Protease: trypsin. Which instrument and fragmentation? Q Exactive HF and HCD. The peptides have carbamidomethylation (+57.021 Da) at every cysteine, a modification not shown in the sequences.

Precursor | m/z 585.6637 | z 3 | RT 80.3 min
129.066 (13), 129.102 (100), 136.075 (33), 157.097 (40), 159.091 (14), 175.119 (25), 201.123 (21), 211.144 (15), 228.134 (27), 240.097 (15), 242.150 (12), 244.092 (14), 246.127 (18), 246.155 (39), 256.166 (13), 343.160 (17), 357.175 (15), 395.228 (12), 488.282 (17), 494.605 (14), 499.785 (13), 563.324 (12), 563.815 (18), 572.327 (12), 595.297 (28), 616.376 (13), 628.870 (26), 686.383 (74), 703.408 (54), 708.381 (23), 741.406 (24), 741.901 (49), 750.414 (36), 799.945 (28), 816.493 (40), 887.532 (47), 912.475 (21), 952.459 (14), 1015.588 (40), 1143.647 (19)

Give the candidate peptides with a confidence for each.
GVVQDLQQAISKLEAR, probability 99%

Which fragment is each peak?
m/z 175.119: y1 +R
m/z 246.155: y2 +A
m/z 488.282: y4 +LE
m/z 616.376: y5 +K
m/z 703.408: y6 +S
m/z 816.493: y7 +I
m/z 887.532: y8 +A
m/z 1015.588: y9 +Q
m/z 1143.647: y10 +Q
m/z 572.327: y10^2
m/z 628.870: y11^2 +L
m/z 686.383: y12^2 +D
m/z 750.414: y13^2 +Q
m/z 799.945: y14^2 +V
m/z 157.097: b2 +GV
m/z 256.166: b3 +V
m/z 499.785: y9-NH3^2
m/z 563.324: y10-H2O^2
m/z 563.815: y10-NH3^2
m/z 741.406: y13-H2O^2
m/z 741.901: y13-NH3^2
m/z 129.102: a2
m/z 201.123: int(IS)
m/z 228.134: int(VQ)
m/z 242.150: int(LQ)
m/z 244.092: int(QD)
m/z 343.160: int(VQD)
m/z 357.175: int(QDL)